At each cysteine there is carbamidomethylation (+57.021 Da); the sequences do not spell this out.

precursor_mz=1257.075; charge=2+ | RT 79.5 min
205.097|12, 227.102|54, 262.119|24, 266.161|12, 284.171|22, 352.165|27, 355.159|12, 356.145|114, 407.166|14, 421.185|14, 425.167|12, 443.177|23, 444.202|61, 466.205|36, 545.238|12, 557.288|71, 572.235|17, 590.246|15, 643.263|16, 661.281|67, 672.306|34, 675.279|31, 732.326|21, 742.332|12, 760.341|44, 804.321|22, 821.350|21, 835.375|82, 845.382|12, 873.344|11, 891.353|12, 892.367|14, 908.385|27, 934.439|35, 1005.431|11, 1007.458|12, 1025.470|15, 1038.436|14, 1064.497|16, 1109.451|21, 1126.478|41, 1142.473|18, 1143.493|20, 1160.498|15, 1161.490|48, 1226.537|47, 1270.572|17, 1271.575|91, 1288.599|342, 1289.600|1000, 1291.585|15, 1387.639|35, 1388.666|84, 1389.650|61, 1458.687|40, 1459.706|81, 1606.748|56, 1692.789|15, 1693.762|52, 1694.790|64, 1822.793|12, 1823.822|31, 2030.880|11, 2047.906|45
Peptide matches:
1) FGFNPEESFAVPQEVYDLCHK	0.99
Molecular formula: C115H161N27O35S
Theoretical neutral mass: 2512.1369 Da
Share of listed intensity explained: 42%
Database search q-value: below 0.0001
Neutral mass: 2512.135 Da
Order not fixed by the main ion series: F1-G2, P5-E7, P12-E14, H20-K21
Ions assigned:
205.097|12 [b2], 227.102|54 [?], 262.119|24 [?], 266.161|12 [y2-H2O], 284.171|22 [y2], 352.165|27 [b3], 355.159|12 [int. PQE], 356.145|114 [int. PEE], 407.166|14 [?], 421.185|14 [?], 425.167|12 [?], 443.177|23 [int. PEES], 444.202|61 [y3], 466.205|36 [b4], 545.238|12 [?], 557.288|71 [y4], 572.235|17 [?], 590.246|15 [int. PEESF], 643.263|16 [?], 661.281|67 [int. PEESFA], 672.306|34 [y5], 675.279|31 [b6-NH3], 732.326|21 [?], 742.332|12 [?], 760.341|44 [?], 804.321|22 [b7-NH3], 821.350|21 [b7], 835.375|82 [y6], 845.382|12 [?], 873.344|11 [?], 891.353|12 [b8-NH3], 892.367|14 [?], 908.385|27 [b8], 934.439|35 [y7], 1005.431|11 [?], 1007.458|12 [?], 1025.470|15 [?], 1038.436|14 [b9-NH3], 1064.497|16 [?], 1109.451|21 [b10-NH3], 1126.478|41 [b10], 1142.473|18 [?], 1143.493|20 [?], 1160.498|15 [?], 1161.490|48 [?], 1226.537|47 [?], 1270.572|17 [y10-H2O], 1271.575|91 [y10-NH3], 1288.599|342 [y10], 1289.600|1000 [?], 1291.585|15 [?], 1387.639|35 [?], 1388.666|84 [?], 1389.650|61 [?], 1458.687|40 [y12], 1459.706|81 [?], 1606.748|56 [?], 1692.789|15 [y14], 1693.762|52 [?], 1694.790|64 [?], 1822.793|12 [?], 1823.822|31 [b16-H2O], 2030.880|11 [y17-NH3], 2047.906|45 [y17]

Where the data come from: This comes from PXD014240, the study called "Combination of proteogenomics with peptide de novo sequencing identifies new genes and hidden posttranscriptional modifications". The sample was sourced from Sordaria macrospora. Recorded for this sample: strain: R19027 (wild type); genotype: wild type; genome: PRJNA391581; material: mycelium; time: 7 days; medium: BMM liquid medium; method: trypsin digestion, pH 8. Digestion was done with trypsin.